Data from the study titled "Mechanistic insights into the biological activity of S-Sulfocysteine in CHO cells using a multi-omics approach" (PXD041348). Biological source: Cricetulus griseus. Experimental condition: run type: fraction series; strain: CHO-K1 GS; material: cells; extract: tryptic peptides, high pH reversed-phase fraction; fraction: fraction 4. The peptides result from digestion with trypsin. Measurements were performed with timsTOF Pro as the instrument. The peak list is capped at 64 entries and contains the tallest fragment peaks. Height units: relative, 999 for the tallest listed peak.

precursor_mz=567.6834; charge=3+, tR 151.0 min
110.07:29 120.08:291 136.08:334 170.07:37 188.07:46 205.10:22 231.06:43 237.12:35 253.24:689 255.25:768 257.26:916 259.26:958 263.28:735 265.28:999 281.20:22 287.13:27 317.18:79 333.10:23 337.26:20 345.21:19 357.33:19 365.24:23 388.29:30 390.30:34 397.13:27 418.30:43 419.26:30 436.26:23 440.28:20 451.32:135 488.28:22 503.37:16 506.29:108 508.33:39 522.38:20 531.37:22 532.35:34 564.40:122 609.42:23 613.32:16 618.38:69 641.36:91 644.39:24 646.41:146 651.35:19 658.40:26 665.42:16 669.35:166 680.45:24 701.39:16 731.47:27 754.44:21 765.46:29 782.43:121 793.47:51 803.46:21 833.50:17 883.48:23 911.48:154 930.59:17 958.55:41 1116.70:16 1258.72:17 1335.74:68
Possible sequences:
  (tmtpro)-NSYLEILLK(tmtpro) (confidence 0.99)
Molecular formula: C67[13C]14H135N13[15N]4O21; Theoretical neutral mass: 1700.0370 Da; Bond coverage: 7 of 8; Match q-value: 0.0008; Measured neutral mass: 1700.028 Da; Residues whose order the peaks leave open: none
Interpreted peaks:
ion	m/z
imm. Y	136.08
b1	419.26
y1	451.32
b2-H2O	488.28
b2	506.29
y6-NH3++	508.33
y2	564.40
a3	641.36
b3-H2O	651.35
b3	669.35
a4	754.44
b4	782.43
a5	883.48
b5	911.48